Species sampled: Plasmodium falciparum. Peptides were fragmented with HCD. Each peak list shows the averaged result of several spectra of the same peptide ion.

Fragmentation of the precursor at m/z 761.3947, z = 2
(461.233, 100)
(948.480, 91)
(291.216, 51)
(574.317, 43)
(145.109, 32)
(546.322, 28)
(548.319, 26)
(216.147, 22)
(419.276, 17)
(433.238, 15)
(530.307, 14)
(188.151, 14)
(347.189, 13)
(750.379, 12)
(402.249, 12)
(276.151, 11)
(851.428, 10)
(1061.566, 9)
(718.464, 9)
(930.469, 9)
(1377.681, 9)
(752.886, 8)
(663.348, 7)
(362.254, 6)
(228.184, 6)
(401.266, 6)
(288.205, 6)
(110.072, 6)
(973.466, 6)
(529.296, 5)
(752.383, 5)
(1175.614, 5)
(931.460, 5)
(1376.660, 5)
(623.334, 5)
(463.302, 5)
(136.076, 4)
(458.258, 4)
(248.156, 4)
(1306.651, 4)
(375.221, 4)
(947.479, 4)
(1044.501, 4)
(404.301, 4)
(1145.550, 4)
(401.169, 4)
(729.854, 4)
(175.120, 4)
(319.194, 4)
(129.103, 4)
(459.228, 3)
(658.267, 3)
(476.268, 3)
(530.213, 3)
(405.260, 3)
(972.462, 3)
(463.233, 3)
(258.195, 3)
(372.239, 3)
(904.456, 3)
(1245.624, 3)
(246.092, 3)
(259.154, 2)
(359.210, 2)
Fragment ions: 291.216 (y1 +K(+144.10)), 419.276 (y2 +Q), 548.319 (y3 +E), 663.348 (y4 +D), 750.379 (y5 +S), 851.428 (y6 +T), 948.480 (y7 +P), 1061.566 (y8 +L), 1175.614 (y9 +N), 1306.651 (y10 +M), 216.147 (b1 +(+144.10)-A), 347.189 (b2 +M), 461.233 (b3 +N), 574.317 (b4 +L), 401.266 (y2-H2O), 402.249 (y2-NH3), 530.307 (y3-H2O), 930.469 (y7-H2O), 931.460 (y7-NH3), 188.151 (a1), 319.194 (a2), 433.238 (a3), 546.322 (a4), 752.886 (precursor-NH3 2+), 246.092 (int MN), 401.169 (int PTSD), 530.213 (int PTSDE), 658.267 (int PTSDEQ), 145.109 (tag ion)
Candidate: (+144.10)-AMNLPTSDEQK(+144.10)
ID confidence: confident, 99%
Not ruled out: -
Calculated mass: 1520.7748 Da
Explained intensity: 78%
Cleavages seen: 10 of 10